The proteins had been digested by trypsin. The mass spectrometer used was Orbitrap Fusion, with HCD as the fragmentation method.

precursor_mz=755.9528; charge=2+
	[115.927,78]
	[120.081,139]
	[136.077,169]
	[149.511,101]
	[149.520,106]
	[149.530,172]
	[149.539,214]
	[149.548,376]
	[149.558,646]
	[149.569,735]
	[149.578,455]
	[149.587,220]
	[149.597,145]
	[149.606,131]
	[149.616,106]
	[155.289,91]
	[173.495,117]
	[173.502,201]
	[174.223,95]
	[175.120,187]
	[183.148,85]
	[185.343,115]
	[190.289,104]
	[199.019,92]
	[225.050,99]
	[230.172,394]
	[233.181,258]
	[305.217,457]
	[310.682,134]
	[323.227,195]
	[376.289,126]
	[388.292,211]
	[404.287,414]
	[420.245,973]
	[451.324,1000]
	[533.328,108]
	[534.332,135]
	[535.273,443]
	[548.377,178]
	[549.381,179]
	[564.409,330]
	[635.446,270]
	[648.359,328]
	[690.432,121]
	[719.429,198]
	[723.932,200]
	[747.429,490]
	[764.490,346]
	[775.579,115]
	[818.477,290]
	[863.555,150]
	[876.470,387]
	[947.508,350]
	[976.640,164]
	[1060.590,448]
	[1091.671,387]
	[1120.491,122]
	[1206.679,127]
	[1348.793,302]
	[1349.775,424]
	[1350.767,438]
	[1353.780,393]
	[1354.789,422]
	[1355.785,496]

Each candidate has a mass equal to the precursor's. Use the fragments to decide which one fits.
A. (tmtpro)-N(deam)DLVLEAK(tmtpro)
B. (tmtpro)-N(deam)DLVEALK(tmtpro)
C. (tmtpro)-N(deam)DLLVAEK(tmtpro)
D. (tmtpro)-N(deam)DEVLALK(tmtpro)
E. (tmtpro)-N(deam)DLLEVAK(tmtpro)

Final answer: B, (tmtpro)-N(deam)DLVEALK(tmtpro).

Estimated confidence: confident
Peaks accounted for: 451.32 = y1, 564.41 = y2, 635.45 = y3, 764.49 = y4, 863.56 = y5, 976.64 = y6, 1091.67 = y7, 420.25 = b1, 535.27 = b2, 648.36 = b3, 747.43 = b4, 876.47 = b5, 947.51 = b6, 1060.59 = b7, 719.43 = a4, 305.22 = cleaved tag